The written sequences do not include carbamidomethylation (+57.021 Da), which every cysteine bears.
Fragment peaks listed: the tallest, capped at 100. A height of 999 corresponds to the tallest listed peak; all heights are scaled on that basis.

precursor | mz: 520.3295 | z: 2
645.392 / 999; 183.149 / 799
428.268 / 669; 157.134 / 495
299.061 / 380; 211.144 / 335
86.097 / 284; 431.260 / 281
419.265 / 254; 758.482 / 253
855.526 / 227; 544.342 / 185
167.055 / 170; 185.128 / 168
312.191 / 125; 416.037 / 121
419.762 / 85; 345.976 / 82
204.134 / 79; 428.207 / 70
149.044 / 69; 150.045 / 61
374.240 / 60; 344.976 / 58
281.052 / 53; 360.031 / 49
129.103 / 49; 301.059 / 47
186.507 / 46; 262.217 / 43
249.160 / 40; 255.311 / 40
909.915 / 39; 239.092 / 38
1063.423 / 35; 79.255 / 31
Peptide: ALPLTLGGLGK
Conf.: 99%
Elemental formula: C48H86N12O13
Error: +0.7 ppm
Matched intensity: 77%
Backbone bonds with an ion: 7 of 10
Protein: Exoenzyme T (exoT, Q9I788)
Neutral mass: 1038.644 Da
Fragment annotation: 86.097 [imm L/I]; 129.103 [y1-H2O]; 157.134 [a2]; 183.149 [int LP-CO]; 185.128 [b2]; 204.134 [y2]; 211.144 [int LP]; 312.191 [int PLT]; 374.240 [y4]; 419.265 [y9-H2O 2+]; 428.268 [y9 2+]; 431.260 [y5]; 544.342 [y6]; 645.392 [y7]; 758.482 [y8]; 855.526 [y9]

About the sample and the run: Species listed for the study: Pseudomonas aeruginosa and Achromobacter xylosoxidans. Proteolysis was carried out with trypsin. Acquisition was done on Q Exactive HF.